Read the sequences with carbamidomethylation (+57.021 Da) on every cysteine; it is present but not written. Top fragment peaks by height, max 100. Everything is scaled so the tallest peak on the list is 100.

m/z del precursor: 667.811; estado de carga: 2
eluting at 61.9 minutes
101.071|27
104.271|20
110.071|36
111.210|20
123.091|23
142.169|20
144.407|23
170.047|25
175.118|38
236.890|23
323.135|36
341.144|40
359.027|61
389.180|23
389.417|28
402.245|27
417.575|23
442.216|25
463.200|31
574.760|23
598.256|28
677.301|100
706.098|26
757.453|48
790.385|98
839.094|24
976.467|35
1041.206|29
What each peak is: 175.118 [y1], 402.245 [y3], 677.301 [y5], 790.385 [y6], 976.467 [y7], 341.144 [b3-H2O], 101.071 [imm. Q]
Match: ETQWICDQVR
Probability correct: 0.99
Intensity explained: 38%
Observed mass: 1333.607 Da

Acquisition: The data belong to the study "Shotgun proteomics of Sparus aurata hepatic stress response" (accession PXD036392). This sample is of Sparus aurata origin. Conditions of this sample: material: liver; trial: net handling; time: 45 days. Digestion protease: trypsin. The peptides were measured on Q Exactive.